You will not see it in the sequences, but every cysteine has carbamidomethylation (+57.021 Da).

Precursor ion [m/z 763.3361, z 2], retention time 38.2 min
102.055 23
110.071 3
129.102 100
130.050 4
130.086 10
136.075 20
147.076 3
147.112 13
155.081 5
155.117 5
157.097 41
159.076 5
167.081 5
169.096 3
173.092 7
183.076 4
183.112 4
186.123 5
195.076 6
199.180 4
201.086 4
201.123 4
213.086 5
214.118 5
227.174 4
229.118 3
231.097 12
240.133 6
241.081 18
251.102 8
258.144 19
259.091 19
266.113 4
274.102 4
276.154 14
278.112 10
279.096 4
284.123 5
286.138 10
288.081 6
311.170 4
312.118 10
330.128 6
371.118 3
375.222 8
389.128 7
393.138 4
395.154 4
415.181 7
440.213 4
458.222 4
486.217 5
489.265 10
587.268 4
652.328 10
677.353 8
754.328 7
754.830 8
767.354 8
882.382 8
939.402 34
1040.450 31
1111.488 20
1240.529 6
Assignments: Imm-E 102.06; a2 129.10; y1-NH3 130.09; Imm-Y 136.08; y1 147.11; int AT-H2O 155.08; b2 157.10; int TG 159.08; int AT 173.09; int EA-H2O 183.08; int NV-CO 186.12; int EA 201.09; int VE-CO 201.12; int NV 214.12; int VE 229.12; int EE-CO 231.10; int EE-H2O 241.08; int DY-CO 251.10; a3 258.14; int EE 259.09; int TGD 274.10; y2 276.15; int YN 278.11; int DY 279.10; b3 286.14; int GDD 288.08; int EEA-H2O 312.12; int EEA 330.13; y3 375.22; int TGDD 389.13; int DYN 393.14; b4 415.18; a5 458.22; b5 486.22; y4 489.27; b6 587.27; y5 652.33; p-H2O++ 754.33; p-H2O++ isotope 754.83; y6 767.35; y7 882.38; y8 939.40; y9 1040.45; y10 1111.49; y11 1240.53
Top candidate: GVEEATGDDYNVEK
Probability: 99%
Mods: none
Calculated monoisotopic mass: 1524.6580 Da
Precursor error: -0.2 ppm
Matched intensity: 87%
Organism: Brugia malayi
Measured neutral mass: 1524.658 Da
Residues the ladder does not order: G1-V2

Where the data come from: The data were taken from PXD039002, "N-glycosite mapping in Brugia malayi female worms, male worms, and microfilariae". The sample comes from Brugia malayi. Sample conditions: material: microfilariae; time: microfilariae; treatment: PNGase F deglycosylation in 18O water; extract: total tryptic peptides (no enrichment). Protein cleavage by trypsin. Run on Q Exactive, fragmented with HCD.